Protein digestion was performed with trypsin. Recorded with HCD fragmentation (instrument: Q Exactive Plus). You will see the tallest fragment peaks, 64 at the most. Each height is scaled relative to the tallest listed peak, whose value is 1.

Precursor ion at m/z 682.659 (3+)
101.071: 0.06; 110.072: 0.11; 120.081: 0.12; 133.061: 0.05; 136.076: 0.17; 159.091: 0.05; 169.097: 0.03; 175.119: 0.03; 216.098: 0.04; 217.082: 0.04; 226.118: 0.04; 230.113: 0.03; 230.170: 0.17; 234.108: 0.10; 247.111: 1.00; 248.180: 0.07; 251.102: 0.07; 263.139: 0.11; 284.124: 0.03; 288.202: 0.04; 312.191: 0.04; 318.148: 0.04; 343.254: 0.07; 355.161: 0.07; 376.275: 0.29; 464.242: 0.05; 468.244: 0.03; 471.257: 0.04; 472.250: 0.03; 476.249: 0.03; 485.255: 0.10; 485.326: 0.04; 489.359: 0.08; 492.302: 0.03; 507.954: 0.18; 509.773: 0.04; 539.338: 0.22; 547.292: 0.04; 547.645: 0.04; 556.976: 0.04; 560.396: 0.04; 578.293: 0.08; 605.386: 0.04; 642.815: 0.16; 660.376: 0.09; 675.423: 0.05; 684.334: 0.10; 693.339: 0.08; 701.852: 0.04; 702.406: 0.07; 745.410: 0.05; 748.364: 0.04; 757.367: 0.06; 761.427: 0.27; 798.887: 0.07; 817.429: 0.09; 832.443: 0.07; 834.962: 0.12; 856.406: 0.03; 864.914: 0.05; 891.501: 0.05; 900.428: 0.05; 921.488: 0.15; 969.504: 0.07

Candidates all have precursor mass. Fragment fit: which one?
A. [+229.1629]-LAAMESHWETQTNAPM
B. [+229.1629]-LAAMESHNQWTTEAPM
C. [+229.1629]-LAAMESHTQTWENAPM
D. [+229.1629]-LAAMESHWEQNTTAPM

Answer: A, [+229.1629]-LAAMESHWETQTNAPM.

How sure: 0.99
Assignments:
y2	247.111
cleaved tag	230.170
b9++	642.815
Imm-H	110.072
b10-H2O++	684.334
b7++	485.255
b8++	578.293
b10++	693.339
b1	343.254
b12-H2O++	798.887
b6	832.443
b7	969.504
Imm-Q	101.071
b11++	757.367
b5	745.410
Imm-W	159.091
b14++	900.428
b13++	864.914
y3	318.148
int TN	216.098
b11-H2O++	748.364
b3	485.326
int ES	217.082
b13-NH3++	856.406
b7-H2O++	476.249
int AP	169.097
int TQ	230.113